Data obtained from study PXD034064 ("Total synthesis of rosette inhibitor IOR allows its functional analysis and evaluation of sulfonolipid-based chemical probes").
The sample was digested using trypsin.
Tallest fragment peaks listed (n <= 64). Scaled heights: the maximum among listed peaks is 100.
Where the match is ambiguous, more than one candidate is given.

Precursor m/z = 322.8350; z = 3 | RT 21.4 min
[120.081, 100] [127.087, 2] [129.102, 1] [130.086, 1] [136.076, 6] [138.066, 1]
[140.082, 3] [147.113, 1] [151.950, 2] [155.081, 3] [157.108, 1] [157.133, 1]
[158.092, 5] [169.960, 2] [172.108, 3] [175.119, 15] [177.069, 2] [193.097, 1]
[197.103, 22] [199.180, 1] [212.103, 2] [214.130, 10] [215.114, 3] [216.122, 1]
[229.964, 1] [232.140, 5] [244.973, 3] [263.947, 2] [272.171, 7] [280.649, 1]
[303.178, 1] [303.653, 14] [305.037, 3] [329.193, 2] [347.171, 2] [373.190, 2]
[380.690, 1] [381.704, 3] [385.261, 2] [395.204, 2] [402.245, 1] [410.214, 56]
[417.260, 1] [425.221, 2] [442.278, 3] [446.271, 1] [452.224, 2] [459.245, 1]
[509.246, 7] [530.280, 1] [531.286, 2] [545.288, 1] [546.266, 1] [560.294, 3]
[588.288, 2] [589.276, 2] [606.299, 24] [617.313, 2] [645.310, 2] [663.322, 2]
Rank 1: FGRPGGYGR
Conf.: 0.99
PTMs: none | Intensity explained: 73% | Cleavages seen: 8 of 8 | Organism: Salpingoeca rosetta | Neutral mass: 965.483 Da | Residues the ladder does not order: none
Peak annotations: 120.081: immonium F | 127.087: internal-PG-CO | 136.076: immonium Y | 155.081: internal-PG | 157.108: y1-H2O | 158.092: y1-NH3 | 175.119: y1 | 212.103: internal-PGG | 214.130: y2-H2O | 215.114: y2-NH3 | 232.140: y2 | 303.653: y6 2+ | 373.190: y7-NH3 2+ | 381.704: y7 2+ | 395.204: y3 | 410.214: y8 2+ | 452.224: y4 | 509.246: y5 | 589.276: y6-NH3 | 606.299: y6